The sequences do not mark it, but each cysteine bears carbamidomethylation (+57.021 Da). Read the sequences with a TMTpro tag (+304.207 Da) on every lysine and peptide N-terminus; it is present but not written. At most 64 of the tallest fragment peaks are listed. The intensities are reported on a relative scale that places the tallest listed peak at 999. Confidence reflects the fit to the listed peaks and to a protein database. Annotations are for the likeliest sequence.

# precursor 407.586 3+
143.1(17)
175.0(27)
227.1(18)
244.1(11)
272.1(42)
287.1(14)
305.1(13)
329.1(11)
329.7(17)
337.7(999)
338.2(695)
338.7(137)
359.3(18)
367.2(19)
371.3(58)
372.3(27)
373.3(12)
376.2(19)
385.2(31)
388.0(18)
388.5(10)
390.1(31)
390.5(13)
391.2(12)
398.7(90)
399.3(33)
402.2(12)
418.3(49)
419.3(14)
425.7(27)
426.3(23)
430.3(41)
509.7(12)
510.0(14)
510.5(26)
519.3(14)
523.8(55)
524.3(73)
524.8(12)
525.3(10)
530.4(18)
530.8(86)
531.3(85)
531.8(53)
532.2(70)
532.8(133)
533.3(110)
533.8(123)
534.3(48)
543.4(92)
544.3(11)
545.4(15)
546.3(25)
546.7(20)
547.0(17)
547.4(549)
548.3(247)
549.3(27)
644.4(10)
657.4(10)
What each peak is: y1 +R 175.0; y3 +PV 371.3; y5^2 +FR 337.7; b1 +L 418.3; b2 +E 547.4; b6^2 523.8; b1+i 419.3; b2+i 548.3
Interpretation: LEFRPVR
Estimated probability: 0.80
Close rivals: another sequence or form - 0.20
Precursor neutral mass: 1219.736 Da

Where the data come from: Taxonomy: Streptomyces formicae. Sample conditions: material: whole-cell biomass; medium: SFM agar; time: 5 days growth. Digested with trypsin. Measured on Orbitrap Eclipse (CID). Fragment tolerance: 0.5 m/z.